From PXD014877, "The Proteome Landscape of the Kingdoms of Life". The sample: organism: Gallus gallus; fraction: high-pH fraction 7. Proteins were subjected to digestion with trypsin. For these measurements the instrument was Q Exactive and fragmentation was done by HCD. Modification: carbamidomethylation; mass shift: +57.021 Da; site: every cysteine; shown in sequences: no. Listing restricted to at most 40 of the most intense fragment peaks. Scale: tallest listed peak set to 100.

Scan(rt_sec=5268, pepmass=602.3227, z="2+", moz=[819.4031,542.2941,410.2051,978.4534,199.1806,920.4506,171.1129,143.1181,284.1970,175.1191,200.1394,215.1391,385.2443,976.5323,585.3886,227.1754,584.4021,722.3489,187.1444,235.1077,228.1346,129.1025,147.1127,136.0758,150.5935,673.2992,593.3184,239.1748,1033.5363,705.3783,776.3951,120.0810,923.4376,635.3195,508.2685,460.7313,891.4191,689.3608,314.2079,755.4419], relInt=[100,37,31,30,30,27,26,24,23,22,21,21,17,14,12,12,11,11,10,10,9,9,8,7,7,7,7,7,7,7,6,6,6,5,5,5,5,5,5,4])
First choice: GLLTPSCSLQK
Estimated confidence: near certain
Mods: only the fixed ones | Chemical formula: C51H90N14O17S | Theoretical neutral mass: 1202.6329 Da | Precursor error: -1.7 ppm | Residues whose order the peaks leave open: G1-L2, C7-Q10
Peak labels: 147.1127 y1, 635.3195 y5, 722.3489 y6, 819.4031 y7, 410.2051 y7²⁺, 920.4506 y8, 460.7313 y8²⁺, 1033.5363 y9, 171.1129 b2, 284.1970 b3, 385.2443 b4, 129.1025 y1-H2O, 508.2685 y9-H2O²⁺, 143.1181 a2, 593.3184 precursor-H2O²⁺, 187.1444 internal-LT-CO, 215.1391 internal-LT, 673.2992 internal-PSCSLQ
Likely interfering peptide: LLSDSFPPSNK (2+, m/z 602.81): 227.1754 b2, 314.2079 b3, 542.2941 y5, 689.3608 y6, 776.3951 y7, 891.4191 y8, 978.4534 y9